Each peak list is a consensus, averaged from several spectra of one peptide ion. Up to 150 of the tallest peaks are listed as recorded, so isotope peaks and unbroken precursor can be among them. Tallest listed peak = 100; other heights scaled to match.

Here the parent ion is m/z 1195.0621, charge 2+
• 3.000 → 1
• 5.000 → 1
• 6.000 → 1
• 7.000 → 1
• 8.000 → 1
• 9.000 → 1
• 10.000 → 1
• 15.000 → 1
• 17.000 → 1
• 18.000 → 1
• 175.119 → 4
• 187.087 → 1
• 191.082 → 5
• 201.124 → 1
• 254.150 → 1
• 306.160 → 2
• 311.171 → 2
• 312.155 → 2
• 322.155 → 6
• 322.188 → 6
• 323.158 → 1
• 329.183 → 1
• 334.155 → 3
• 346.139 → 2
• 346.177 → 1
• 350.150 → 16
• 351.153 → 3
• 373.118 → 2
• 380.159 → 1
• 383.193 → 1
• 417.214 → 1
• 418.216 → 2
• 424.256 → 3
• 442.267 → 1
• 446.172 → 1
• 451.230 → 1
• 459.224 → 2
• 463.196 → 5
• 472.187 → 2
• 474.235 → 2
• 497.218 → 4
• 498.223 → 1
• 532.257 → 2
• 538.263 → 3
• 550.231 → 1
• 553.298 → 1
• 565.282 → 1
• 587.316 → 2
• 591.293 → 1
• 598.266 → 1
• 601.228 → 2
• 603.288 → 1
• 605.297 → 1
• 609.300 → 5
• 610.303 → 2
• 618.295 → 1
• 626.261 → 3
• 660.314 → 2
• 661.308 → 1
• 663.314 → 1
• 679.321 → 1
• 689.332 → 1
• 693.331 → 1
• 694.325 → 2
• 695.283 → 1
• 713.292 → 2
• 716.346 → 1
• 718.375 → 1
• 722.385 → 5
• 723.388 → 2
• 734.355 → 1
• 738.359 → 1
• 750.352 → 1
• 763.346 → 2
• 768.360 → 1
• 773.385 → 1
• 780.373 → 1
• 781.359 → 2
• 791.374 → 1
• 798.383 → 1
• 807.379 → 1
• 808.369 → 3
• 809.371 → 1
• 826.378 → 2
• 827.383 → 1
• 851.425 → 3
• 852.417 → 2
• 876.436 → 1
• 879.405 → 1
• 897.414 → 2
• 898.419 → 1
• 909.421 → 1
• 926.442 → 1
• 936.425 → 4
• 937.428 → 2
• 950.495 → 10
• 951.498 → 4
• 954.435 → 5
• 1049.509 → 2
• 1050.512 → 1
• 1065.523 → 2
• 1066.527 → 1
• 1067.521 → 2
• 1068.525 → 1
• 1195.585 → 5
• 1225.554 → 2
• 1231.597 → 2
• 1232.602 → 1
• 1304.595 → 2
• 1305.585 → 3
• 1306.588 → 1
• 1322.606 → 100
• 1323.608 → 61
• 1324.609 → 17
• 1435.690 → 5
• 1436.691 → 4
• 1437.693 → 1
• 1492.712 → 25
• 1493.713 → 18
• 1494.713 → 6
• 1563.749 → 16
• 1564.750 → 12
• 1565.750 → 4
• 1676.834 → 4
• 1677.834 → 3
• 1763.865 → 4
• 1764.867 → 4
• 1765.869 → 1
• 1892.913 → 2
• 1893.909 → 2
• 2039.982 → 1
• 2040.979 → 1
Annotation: 175.12 is y1+ +R | 322.19 is y2+ +F | 451.23 is y3+ +E | 538.26 is y4+ +S | 609.30 is y5+ +A | 722.39 is y6+ +I | 851.43 is y7+ +E | 950.50 is y8+ +V | 1065.52 is y9+ +D | 1225.55 is y10+ +C[Carbamidomethyl] | 1322.61 is y11+ +P | 1435.69 is y12+ +I | 1492.71 is y13+ +G | 1563.75 is y14+ +A | 1676.83 is y15+ +L | 1763.87 is y16+ +S | 1892.91 is y17+ +E | 2039.98 is y18+ +F | 350.15 is b2+ +YW | 497.22 is b3+ +F | 626.26 is b4+ +E | 713.29 is b5+ +S | 826.38 is b6+ +L | 897.41 is b7+ +A | 954.44 is b8+ +G | 1067.52 is b9+ +I | 591.29 is y5-H2O+ | 1304.60 is y11-H2O+ | 1305.59 is y11-NH3+ | 695.28 is b5-H2O+ | 808.37 is b6-H2O+ | 879.41 is b7-H2O+ | 936.43 is b8-H2O+ | 1049.51 is b9-H2O+ | 322.16 is a2+ | 598.27 is a4+ | 798.38 is a6+ | 926.44 is a8+ | 201.12 is internal SL | 306.16 is internal WF-CO | 329.18 is internal SLAG | 334.16 is internal WF | 373.12 is internal PC[Carbamidomethyl]D | 463.20 is internal WFE | 472.19 is internal PC[Carbamidomethyl]DV | 550.23 is internal WFES | 601.23 is internal PC[Carbamidomethyl]DVE | 323.16 is a2+ isotope | 351.15 is b2+ isotope | 498.22 is b3+ isotope | 610.30 is y5+ isotope | 723.39 is y6+ isotope | 809.37 is b6-H2O+ isotope | 827.38 is b6+ isotope | 852.42 is y7+ isotope | 898.42 is b7+ isotope | 937.43 is b8-H2O+ isotope | 951.50 is y8+ isotope | 1050.51 is b9-H2O+ isotope | 1066.53 is y9+ isotope | 1068.53 is b9+ isotope | 1306.59 is y11-NH3+ isotope | 1323.61 is y11+ isotope | 1324.61 is y11+ 2nd isotope | 1436.69 is y12+ isotope | 1437.69 is y12+ 2nd isotope | 1493.71 is y13+ isotope | 1494.71 is y13+ 2nd isotope | 1564.75 is y14+ isotope | 1565.75 is y14+ 2nd isotope | 1677.83 is y15+ isotope | 1764.87 is y16+ isotope | 1765.87 is y16+ 2nd isotope | 1893.91 is y17+ isotope | 2040.98 is y18+ isotope
First choice: YWFESLAGIPC[Carbamidomethyl]DVEIASEFR (near certain)
Formula: C110H157N25O33S
Matched intensity: 86%
Bonds covered: 18 of 19
Protein: Glutamine--fructose-6-phosphate aminotransferase [isomerizing] (glmS, P17169)
Organism: Escherichia coli
Order not fixed by the main ion series: Y1-W2

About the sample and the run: The analysed material came from Escherichia coli. Precursor fragmentation: HCD.